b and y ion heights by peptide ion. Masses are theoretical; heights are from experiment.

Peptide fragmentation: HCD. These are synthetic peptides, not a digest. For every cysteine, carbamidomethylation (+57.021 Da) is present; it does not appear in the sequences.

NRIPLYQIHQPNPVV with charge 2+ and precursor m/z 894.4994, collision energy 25
picco 314.207: 47 y3, picco 384.235: 17 b3, picco 525.303: 91 y5, picco 568.322: 7 b9^2
picco 594.372: 5 b5, picco 632.352: 32 b10^2, picco 653.362: 15 y6, picco 737.899: 92 b12^2
picco 757.436: 5 b6, picco 786.426: 21 b13^2, picco 790.421: 18 y7, picco 835.960: 100 b14^2
picco 885.494: 29 b7, picco 903.505: 9 y8, picco 998.578: 22 b8, picco 1031.563: 6 y9
picco 1135.637: 33 b9, picco 1263.696: 99 b10, picco 1404.763: 10 y12, picco 1474.791: 8 b12

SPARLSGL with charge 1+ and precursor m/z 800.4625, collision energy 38
picco 185.092: 76 b2, picco 189.123: 5 y2, picco 256.129: 45 b3, picco 276.155: 9 y3
picco 412.230: 100 b4, picco 525.314: 13 b5, picco 545.341: 16 y5, picco 612.346: 7 b6
picco 616.378: 13 y6, picco 669.368: 29 b7, picco 713.430: 13 y7

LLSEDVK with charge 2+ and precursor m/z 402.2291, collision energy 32
picco 147.113: 35 y1, picco 227.175: 15 b2, picco 246.181: 41 y2, picco 361.208: 28 y3
picco 490.251: 8 y4, picco 577.283: 100 y5, picco 690.367: 35 y6

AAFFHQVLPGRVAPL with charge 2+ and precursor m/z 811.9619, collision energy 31
picco 143.081: 2 b2, picco 229.155: 40 y2, picco 290.150: 31 b3, picco 300.192: 4 y3
picco 437.218: 4 b4, picco 555.361: 2 y5, picco 574.277: 33 b5, picco 593.856: 38 y11^2
picco 612.383: 6 y6, picco 612.835: 10 b11^2, picco 662.370: 11 b12^2, picco 667.391: 8 y12^2
picco 697.888: 30 b13^2, picco 702.336: 41 b6, picco 709.436: 100 y7, picco 740.925: 4 y13^2
picco 746.415: 3 b14^2, picco 776.443: 3 y14^2, picco 801.404: 34 b7, picco 822.520: 57 y8
picco 914.488: 26 b8, picco 921.588: 56 y9, picco 1049.647: 49 y10, picco 1186.705: 22 y11
picco 1323.732: 1 b12, picco 1333.774: 4 y12, picco 1394.769: 8 b13

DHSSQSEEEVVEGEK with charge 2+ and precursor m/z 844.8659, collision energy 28
picco 147.113: 10 y1, picco 253.093: 100 b2, picco 333.177: 25 y3, picco 340.125: 29 b3
picco 427.157: 8 b4, picco 462.219: 24 y4, picco 555.216: 10 b5, picco 561.288: 15 y5
picco 660.356: 7 y6, picco 771.290: 5 b7, picco 787.352: 20 y14^2, picco 789.399: 5 y7
picco 918.441: 7 y8, picco 1029.376: 14 b9, picco 1047.484: 5 y9, picco 1128.444: 14 b10
picco 1134.516: 22 y10, picco 1227.512: 10 b11, picco 1262.575: 5 y11, picco 1349.607: 24 y12
picco 1356.555: 7 b12, picco 1436.639: 37 y13

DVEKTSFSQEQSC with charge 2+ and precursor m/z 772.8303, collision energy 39
picco 179.048: 100 y1, picco 215.103: 21 b2, picco 266.081: 58 y2, picco 344.145: 7 b3
picco 394.139: 3 y3, picco 472.240: 3 b4, picco 573.288: 7 b5, picco 660.320: 3 b6
picco 807.388: 2 b7

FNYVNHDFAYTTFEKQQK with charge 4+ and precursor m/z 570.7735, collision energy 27
picco 147.113: 5 y1, picco 262.119: 33 b2, picco 404.222: 5 y6^2, picco 425.182: 5 b3
picco 454.745: 10 y7^2, picco 505.269: 11 y8^2, picco 531.325: 11 y4, picco 548.267: 11 y13^3
picco 586.281: 36 y14^3, picco 586.801: 19 y9^2, picco 619.304: 24 y15^3, picco 622.320: 6 y10^2
picco 660.367: 14 y5, picco 673.658: 100 y16^3, picco 695.854: 4 y11^2, picco 711.673: 53 y17^3
picco 711.994: 51 b17^3, picco 753.367: 18 y12^2, picco 807.436: 17 y6, picco 821.897: 18 y13^2
picco 878.918: 16 y14^2, picco 908.484: 18 y7, picco 928.452: 18 y15^2, picco 1009.531: 10 y8

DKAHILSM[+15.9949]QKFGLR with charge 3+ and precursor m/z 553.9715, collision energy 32
picco 175.119: 81 y1, picco 244.129: 24 b2, picco 288.203: 5 y2, picco 315.166: 24 b3
picco 345.224: 32 y3, picco 374.727: 5 y6^2, picco 448.245: 14 y7^2, picco 452.225: 30 b4
picco 456.734: 14 b8^2, picco 491.761: 32 y8^2, picco 492.293: 100 y4, picco 548.303: 78 y9^2
picco 565.309: 27 b5, picco 604.845: 46 y10^2, picco 620.388: 41 y5, picco 658.345: 5 b11^2
picco 673.374: 54 y11^2, picco 678.393: 11 b6, picco 686.856: 8 b12^2, picco 708.893: 38 y12^2
picco 982.514: 14 y8, picco 1095.598: 11 y9

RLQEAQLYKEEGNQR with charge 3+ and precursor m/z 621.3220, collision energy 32
picco 175.119: 11 y1, picco 299.669: 17 b5^2, picco 363.698: 17 b6^2, picco 420.240: 6 b7^2
picco 430.715: 33 y7^2, picco 474.242: 33 y4, picco 512.246: 22 y8^2, picco 527.294: 22 b4
picco 568.788: 6 y9^2, picco 598.331: 28 b5, picco 603.284: 56 y5, picco 630.341: 22 b10^2
picco 694.862: 6 b11^2, picco 726.389: 67 b6, picco 732.327: 100 y6, picco 839.473: 56 b7
picco 860.422: 50 y7, picco 1002.537: 39 b8, picco 1023.485: 28 y8, picco 1136.569: 6 y9